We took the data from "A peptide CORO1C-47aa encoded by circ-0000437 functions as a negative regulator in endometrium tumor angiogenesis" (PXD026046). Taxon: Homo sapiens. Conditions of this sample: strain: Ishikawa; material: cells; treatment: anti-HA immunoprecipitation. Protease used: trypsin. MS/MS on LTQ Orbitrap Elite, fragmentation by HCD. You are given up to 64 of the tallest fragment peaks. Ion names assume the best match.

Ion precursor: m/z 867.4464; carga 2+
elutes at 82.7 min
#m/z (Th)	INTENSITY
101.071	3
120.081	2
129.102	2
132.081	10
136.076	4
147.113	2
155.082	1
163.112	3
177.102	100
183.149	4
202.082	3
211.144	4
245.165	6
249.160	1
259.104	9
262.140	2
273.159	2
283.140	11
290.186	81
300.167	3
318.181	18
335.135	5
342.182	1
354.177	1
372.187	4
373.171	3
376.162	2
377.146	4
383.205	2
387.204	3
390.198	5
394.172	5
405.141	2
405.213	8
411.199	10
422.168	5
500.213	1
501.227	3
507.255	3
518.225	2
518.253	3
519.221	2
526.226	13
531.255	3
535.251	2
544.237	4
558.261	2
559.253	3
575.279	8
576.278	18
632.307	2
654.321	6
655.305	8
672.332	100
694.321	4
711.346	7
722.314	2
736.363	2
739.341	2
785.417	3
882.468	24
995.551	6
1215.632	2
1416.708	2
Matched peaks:
ion	m/z
imm Q	101.071
imm F	120.081
y1-H2O	129.102
imm Y	136.076
y1	147.113
internal-PG	155.082
a1	177.102
internal-IP-CO	183.149
internal-SN	202.082
internal-IP	211.144
internal-SNG	259.104
y2	262.140
internal-PGQ	283.140
a2	290.186
b2-H2O	300.167
b2	318.181
internal-NGY	335.135
y3-H2O	372.187
y3-NH3	373.171
b3-H2O	387.204
y3	390.198
b3	405.213
internal-PGQQ	411.199
internal-SNGY	422.168
y4-NH3	501.227
y4	518.253
internal-PGQQD	526.226
b5-NH3	559.253
y5	575.279
b5	576.278
y6-H2O	654.321
y6-NH3	655.305
y6	672.332
a6	711.346
b6-NH3	722.314
b6	739.341
y7	785.417
y8	882.468
y9	995.551
y11	1215.632
y13	1416.708
Peptide matches:
1) (cam)-FLSNGYIPIPGQQDK, probability 0.70